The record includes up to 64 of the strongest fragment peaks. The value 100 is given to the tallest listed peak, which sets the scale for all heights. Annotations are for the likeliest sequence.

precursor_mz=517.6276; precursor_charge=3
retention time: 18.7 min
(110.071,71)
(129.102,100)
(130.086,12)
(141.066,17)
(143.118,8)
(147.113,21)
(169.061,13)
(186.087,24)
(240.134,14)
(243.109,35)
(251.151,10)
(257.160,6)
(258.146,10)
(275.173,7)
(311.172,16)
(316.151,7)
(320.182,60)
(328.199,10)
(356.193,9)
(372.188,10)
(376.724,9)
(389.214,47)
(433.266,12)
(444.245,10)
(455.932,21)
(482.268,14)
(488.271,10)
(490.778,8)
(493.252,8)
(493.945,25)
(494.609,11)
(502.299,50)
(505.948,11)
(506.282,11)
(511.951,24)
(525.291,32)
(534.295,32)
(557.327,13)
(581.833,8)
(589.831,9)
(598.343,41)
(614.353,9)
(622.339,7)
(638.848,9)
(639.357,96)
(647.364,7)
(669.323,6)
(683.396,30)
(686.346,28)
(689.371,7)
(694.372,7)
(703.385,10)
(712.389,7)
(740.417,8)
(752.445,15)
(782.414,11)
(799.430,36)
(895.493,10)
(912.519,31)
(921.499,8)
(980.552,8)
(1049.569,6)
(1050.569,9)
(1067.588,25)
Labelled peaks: {"y1 +K": 147.113, "y2 +Q": 275.173, "y3 +N": 389.214, "y4 +I": 502.299, "y5 +H": 639.357, "y5^2+": 320.182, "y6 +I": 752.445, "y6^2+": 376.724, "y7^2+ +L": 433.266, "y8 +D": 980.552, "y8^2+": 490.778, "y9 +S": 1067.588, "y9^2+": 534.295, "y10^2+ +K": 598.343, "y12^2+ +GL": 683.396, "y12^3+": 455.932, "y13^2+ +N": 740.417, "y13^3+": 493.945, "b2 +AN": 186.087, "b3 +G": 243.109, "b4 +L": 356.193, "b7 +KSD": 686.346, "b8 +L": 799.430, "b9 +I": 912.519, "b10 +H": 1049.569, "b10^2+": 525.291, "b11^2+ +I": 581.833, "b12^2+ +N": 638.848, "y1-18": 129.102, "y1-17": 130.086, "y2-18": 257.160, "y2-17": 258.146, "y3-17": 372.188, "y8-17^2+": 482.268, "y10-17^2+": 589.831, "b2-17": 169.061, "b7-17": 669.323, "b9-17": 895.493, "b13-17^2+": 694.372, "a4": 328.199, "p-17^3+": 511.951, "internal IH": 251.151, "internal SDL": 316.151, "internal LKSD": 444.245, "internal HINQ": 493.252, "imm(H)": 110.071}
Ranking: {"ANGLKSDLIHINQK": "99%"}
Modified residues: none; Monoisotopic mass: 1549.8576 Da; Error: +2.1 ppm; Explained intensity: 85%; Protein match: Peptidoglycan-binding LysM (Amuc_0821, B2UQB9); Position in protein: 144-157; Organism: Akkermansia muciniphila; Precursor neutral mass: 1549.861 Da

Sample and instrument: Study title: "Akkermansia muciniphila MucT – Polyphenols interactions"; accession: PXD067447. Species of origin: Akkermansia muciniphila ATCC BAA-835. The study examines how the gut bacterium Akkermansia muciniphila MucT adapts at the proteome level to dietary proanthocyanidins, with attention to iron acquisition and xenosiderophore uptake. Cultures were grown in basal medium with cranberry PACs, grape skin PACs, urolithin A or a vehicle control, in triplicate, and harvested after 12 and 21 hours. Sample details: strain: MucT (ATCC BAA-835); material: cells; medium: basal medium; treatment: vehicle control; time: 12 h. enzyme=trypsin. Precursors were fragmented using HCD; instrument: Orbitrap Exploris 480.